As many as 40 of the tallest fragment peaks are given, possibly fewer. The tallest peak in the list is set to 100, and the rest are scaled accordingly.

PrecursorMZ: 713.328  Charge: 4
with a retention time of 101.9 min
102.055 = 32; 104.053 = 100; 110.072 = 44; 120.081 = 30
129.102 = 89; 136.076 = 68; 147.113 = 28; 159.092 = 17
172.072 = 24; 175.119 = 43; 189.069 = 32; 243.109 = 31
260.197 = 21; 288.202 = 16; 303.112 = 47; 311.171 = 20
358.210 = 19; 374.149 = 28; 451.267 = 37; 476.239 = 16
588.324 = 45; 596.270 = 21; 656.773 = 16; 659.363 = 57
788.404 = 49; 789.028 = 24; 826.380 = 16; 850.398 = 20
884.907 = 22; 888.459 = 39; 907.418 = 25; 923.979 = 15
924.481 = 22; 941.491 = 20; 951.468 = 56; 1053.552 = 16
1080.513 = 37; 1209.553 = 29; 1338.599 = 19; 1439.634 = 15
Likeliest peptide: MGNAIESEHLSELTEEEYEAHYIR [99%]
Modifications: none
Elemental formula: C122H184N32O45S
Explained intensity: 68%
Bonds covered: 15 of 23
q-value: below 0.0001
From protein: Sodium/hydrogen exchanger 8 (Slc9a8, Q8R4D1)
Residues: 492-515
Precursor neutral mass: 2849.283 Da
Identified fragments:
* 102.06 = Imm-E
* 104.05 = Imm-M
* 110.07 = Imm-H
* 136.08 = Imm-Y
* 172.07 = int. GN
* 175.12 = y1
* 189.07 = b2
* 243.11 = int. GNA
* 288.20 = y2
* 303.11 = b3
* 374.15 = b4
* 451.27 = y3
* 476.24 = y7 2+
* 588.32 = y4
* 596.27 = y9-H2O 2+
* 659.36 = y5
* 788.40 = y6
* 826.38 = y20 3+
* 884.91 = y14 2+
* 951.47 = y7
* 1080.51 = y8
* 1209.55 = y9
* 1338.60 = y10
* 1439.63 = y11

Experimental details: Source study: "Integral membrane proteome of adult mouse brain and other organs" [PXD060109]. The sample derives from Mus musculus. Sample conditions: genotype: wild type; material: kidney; extract: integral membrane fraction (carbonate-extracted); time: adult. Digestion: trypsin.